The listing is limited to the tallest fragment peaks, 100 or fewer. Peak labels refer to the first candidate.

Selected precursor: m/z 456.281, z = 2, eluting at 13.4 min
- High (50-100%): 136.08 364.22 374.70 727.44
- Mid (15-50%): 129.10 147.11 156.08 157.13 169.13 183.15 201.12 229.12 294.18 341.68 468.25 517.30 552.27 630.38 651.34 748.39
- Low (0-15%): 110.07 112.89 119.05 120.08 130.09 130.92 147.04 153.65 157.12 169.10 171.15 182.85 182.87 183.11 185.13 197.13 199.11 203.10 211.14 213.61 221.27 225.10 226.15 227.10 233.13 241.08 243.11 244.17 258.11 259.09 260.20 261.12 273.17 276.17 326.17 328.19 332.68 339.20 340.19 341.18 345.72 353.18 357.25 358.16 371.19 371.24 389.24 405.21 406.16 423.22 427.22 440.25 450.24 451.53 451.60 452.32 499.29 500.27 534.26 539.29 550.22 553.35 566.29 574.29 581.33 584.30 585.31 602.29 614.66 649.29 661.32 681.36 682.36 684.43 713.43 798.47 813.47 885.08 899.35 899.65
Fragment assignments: 147.11 = y1 | 260.20 = y2 | 389.24 = y3 | 517.30 = y4 | 630.38 = y5 | 727.44 = y6 | 364.22 = y6(2+) | 798.47 = y7 | 185.13 = b2 | 129.10 = y1-H2O | 130.09 = y1-NH3 | 499.29 = y4-H2O | 500.27 = y4-NH3 | 157.13 = a2 | 339.20 = internal-PIQ | 468.25 = internal-PIQE | 581.33 = internal-PIQEL
Ranking:
  IAPIQELK: 0.99
Modified residues: none; Elemental formula: C42H74N10O12; Monoisotopic mass: 910.5488 Da; Share of listed intensity explained: 30%; Cleavages seen: 7 of 7; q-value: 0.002; Organism: Saccharomyces cerevisiae; Measured neutral mass: 910.547 Da; Peptide ends: one end was not made by the enzyme; Residues the ladder does not order: none

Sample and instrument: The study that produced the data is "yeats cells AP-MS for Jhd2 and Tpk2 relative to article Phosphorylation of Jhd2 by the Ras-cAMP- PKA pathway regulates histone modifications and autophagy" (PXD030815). The sample was prepared from Saccharomyces cerevisiae. The sample: material: affinity-purified protein complexes from cell lysate; medium: YPD rich medium; time: grown to OD600 1.0; extract: anti-FLAG or IgG bead affinity purification, on-bead trypsin digest. Protease: trypsin. Instrument: Q Exactive HF (fragmentation by HCD).